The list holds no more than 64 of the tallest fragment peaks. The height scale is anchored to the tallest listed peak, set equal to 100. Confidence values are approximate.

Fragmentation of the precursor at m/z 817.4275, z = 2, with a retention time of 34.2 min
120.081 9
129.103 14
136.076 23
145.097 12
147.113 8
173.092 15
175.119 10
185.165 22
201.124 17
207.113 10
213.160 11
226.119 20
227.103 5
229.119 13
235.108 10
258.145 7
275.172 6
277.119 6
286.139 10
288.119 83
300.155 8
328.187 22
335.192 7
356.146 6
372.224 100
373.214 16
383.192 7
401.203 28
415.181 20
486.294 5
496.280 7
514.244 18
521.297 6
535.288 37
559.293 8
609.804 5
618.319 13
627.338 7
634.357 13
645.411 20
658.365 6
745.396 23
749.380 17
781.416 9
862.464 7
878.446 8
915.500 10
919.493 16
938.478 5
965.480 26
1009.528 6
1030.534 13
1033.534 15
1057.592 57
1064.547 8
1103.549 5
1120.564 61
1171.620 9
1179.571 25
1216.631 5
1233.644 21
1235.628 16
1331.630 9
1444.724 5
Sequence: TADLLSNGIDVYPQK (very strong)
Mass error: +2.8 ppm; Share of listed intensity explained: 57%; Protein's organism: Homo sapiens; Measured neutral mass: 1632.840 Da; Order not shown by the fragments: T1-A2
Explained peaks:
147.113 y1
275.172 y2
372.224 y3
535.288 y4
634.357 y5
749.380 y6
862.464 y7
919.493 y8
1033.534 y9
1120.564 y10
1233.644 y11
173.092 b2
288.119 b3
401.203 b4
129.103 y1-H2O
258.145 y2-NH3
1216.631 y11-NH3
1444.724 y13-NH3
383.192 b4-H2O
496.280 b5-H2O
145.097 a2
201.124 internal LS
226.119 internal PQ
229.119 internal DL
286.139 internal GID
300.155 internal ADL
328.187 internal IDV
136.076 Imm-Y

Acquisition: Sample organism: Homo sapiens. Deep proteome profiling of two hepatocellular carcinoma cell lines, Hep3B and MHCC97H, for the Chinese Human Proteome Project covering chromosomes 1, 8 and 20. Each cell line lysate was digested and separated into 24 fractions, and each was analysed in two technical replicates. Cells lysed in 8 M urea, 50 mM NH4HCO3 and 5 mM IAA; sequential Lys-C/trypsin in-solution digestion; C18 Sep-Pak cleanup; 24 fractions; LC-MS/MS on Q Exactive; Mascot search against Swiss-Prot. Experimental condition: run type: fraction series; strain: Hep3B; material: cells; health: hepatocellular carcinoma; method: Q Exactive, data-dependent LC-MS/MS; fraction: fraction 4. Tandem mass spectra were obtained by HCD.